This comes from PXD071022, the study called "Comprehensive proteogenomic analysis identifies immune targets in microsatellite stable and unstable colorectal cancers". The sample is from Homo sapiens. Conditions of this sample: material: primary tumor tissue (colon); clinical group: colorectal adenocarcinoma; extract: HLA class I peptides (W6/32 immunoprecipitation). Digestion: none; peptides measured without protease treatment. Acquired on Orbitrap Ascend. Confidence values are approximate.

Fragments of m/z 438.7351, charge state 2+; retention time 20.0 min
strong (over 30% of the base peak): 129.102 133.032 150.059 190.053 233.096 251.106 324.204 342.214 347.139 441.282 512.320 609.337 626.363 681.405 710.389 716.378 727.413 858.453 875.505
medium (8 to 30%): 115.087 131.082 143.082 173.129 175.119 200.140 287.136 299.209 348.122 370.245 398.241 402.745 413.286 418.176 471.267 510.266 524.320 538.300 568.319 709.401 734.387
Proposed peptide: AAKAVANTM
Conf.: 99%
Modified residues: none
Calculated monoisotopic mass: 875.4535 Da
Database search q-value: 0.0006
Species: Homo sapiens
Observed mass: 875.456 Da
Stretches of unproven order: K3-A4
Peak annotations: [(115.087, "a2"), (143.082, "b2"), (150.059, "y1"), (200.140, "internal AK"), (233.096, "y2-H2O"), (251.106, "y2"), (287.136, "internal ANT"), (299.209, "internal KAV"), (324.204, "b4-H2O"), (342.214, "b4"), (347.139, "y3-H2O"), (348.122, "y3-NH3"), (370.245, "internal AKAV"), (413.286, "a5"), (418.176, "y4-H2O"), (441.282, "b5"), (512.320, "b6"), (609.337, "b7-NH3"), (626.363, "b7"), (709.401, "b8-H2O"), (710.389, "b8-NH3"), (716.378, "y7-H2O"), (727.413, "b8"), (734.387, "y7")]